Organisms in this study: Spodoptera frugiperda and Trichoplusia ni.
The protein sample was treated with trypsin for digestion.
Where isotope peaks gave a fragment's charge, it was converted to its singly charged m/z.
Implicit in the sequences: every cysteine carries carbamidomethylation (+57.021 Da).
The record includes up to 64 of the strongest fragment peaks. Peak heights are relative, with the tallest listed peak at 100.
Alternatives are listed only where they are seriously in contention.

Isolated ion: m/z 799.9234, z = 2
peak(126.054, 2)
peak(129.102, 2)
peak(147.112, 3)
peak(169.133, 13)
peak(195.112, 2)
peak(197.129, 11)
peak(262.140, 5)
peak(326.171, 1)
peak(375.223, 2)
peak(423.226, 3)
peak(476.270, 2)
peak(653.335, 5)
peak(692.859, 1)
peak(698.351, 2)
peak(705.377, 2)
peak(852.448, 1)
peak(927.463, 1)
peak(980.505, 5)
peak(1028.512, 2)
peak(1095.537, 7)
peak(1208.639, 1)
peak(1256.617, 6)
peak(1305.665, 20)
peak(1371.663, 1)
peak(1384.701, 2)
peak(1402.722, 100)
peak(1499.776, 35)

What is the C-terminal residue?
Lysine, written K.

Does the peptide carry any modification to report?
Yes; deamidation on N6.

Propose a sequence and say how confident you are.
* VPPPIN(deam)QFTQTLDK - 0.99

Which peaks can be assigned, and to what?
129.10 -> y1-18; 147.11 -> y1; 169.13 -> a2; 195.11 -> PP internal; 197.13 -> b2; 262.14 -> y2; 326.17 -> PIN(deam) internal; 375.22 -> y3; 423.23 -> PPIN(deam) internal; 476.27 -> y4; 653.34 -> y11^2+; 692.86 -> y12-18^2+; 698.35 -> PPIN(deam)QF internal; 705.38 -> y6; 852.45 -> y7; 980.51 -> y8; 1095.54 -> y9; 1305.67 -> y11; 1384.70 -> y12-18; 1402.72 -> y12; 1499.78 -> y13

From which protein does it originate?
60S ribosomal protein L7a (LOC118262928, A0A2H1WFE5, Spodoptera frugiperda), residues 78 to 91 (not unique: other genes encoding it, 1).